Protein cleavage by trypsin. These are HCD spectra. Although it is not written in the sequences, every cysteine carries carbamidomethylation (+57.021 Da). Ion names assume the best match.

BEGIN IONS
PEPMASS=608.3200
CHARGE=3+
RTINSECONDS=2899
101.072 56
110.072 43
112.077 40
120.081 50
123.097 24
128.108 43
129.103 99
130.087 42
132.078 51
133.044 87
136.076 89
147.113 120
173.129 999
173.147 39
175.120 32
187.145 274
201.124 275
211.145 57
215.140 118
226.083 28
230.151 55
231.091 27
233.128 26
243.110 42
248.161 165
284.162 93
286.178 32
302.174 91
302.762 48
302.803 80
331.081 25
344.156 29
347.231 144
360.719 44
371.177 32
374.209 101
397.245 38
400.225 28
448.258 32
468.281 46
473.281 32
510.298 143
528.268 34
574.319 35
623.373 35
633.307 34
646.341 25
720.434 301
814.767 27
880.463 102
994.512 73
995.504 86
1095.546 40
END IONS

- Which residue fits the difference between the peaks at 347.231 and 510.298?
  They sit 163.067 apart, and that matches tyrosine (Y) (residue mass 163.063).

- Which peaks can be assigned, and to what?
  y(1) at 147.113, y(2) at 248.161, y(3) at 347.231, y(4) at 510.298, y(5) at 623.373, y(6) at 720.434, y(6)++ at 360.719, y(7) at 880.463, y(8) at 994.512, y(9) at 1095.546, b(2) at 201.124, b(3) at 302.174, y(1)-H2O at 129.103, y(1)-NH3 at 130.087, y(2)-H2O at 230.151, b(3)-H2O at 284.162, b(4)-H2O at 397.245, b(5)-H2O at 468.281, a(2) at 173.129, internal IT-CO at 187.145, internal PL at 211.145, internal IT at 215.140, internal NQ at 243.110, internal TIA at 286.178, internal NQT at 344.156, internal CPL at 371.177, internal PLY at 374.209, internal PLYV at 473.281, imm Q at 101.072, imm C(cam) at 133.044, imm Y at 136.076

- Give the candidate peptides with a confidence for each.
  SITIANQTNCPLYVTK
Match confidence: 99%
Other contenders: -

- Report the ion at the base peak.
  The ion a(2) gives the peak at m/z 173.129; it corresponds to the first 2 residues (SI), charge 1+, minus CO.

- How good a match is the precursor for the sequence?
  The theoretical value, m/z 608.3171, yields a relative error of +4.8 ppm.

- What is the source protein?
  Dihydropyrimidinase-related protein 2 (Dpysl2, O08553, Mus musculus), residues 239 to 254; it is shared, with other genes numbering 1.

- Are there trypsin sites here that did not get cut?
  Count: 0.